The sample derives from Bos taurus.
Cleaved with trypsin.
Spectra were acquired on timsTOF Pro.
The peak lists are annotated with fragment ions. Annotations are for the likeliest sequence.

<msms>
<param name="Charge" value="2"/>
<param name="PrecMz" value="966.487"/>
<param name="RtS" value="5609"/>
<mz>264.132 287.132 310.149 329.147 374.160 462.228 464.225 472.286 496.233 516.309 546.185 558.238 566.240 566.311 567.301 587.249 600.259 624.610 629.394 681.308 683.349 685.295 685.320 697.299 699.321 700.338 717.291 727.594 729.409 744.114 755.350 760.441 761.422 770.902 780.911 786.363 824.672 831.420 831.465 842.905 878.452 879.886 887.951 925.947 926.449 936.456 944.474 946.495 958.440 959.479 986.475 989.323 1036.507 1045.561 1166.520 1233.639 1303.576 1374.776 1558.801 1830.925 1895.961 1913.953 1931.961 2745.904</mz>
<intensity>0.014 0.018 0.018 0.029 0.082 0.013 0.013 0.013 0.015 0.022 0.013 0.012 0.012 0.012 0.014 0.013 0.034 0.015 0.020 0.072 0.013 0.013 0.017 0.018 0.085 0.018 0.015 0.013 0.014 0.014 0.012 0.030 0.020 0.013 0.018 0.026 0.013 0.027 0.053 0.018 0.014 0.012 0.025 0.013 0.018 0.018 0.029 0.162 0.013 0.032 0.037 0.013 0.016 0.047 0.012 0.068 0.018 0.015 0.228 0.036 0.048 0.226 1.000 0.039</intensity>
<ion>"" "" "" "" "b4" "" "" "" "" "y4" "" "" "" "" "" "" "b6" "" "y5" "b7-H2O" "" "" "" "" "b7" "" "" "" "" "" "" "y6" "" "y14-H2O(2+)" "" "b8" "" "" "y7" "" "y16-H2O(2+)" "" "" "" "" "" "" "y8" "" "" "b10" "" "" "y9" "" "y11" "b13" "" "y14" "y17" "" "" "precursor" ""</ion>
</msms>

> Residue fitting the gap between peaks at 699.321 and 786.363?
The gap amounts to 87.042; the matching residue is serine (S) at residue mass 87.032.

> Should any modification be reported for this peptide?
None.

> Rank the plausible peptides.
TGNTPEVSTVDAMLDLIR
Match confidence: 0.99

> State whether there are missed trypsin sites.
Missed cleavages: none.